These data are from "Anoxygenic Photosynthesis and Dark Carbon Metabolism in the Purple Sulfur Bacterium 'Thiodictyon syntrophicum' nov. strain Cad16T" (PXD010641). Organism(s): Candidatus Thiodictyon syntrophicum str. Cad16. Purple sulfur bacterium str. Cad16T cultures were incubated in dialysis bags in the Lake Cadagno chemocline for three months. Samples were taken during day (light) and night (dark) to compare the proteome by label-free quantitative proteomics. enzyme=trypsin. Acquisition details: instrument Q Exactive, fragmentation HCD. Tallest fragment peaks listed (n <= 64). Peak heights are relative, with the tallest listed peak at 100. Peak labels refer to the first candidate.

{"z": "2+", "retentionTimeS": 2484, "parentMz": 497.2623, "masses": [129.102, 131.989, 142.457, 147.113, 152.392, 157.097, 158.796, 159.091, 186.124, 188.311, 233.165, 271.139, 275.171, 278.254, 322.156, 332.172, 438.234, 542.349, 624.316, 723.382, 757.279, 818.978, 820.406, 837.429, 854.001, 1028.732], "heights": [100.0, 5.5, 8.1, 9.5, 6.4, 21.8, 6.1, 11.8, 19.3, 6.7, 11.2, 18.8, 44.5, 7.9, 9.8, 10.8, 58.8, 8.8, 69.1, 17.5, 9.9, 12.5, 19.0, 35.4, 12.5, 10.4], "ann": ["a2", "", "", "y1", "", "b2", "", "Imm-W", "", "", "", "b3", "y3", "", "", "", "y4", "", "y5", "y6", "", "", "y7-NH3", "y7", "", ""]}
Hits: {"GVNVWYGAK": "very high, 99%"}
Molecular formula: C47H68N12O12 | Error: +2.1 ppm | Share of listed intensity explained: 74% | Backbone bonds with an ion: 6 of 8 | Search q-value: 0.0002 | Precursor neutral mass: 992.510 Da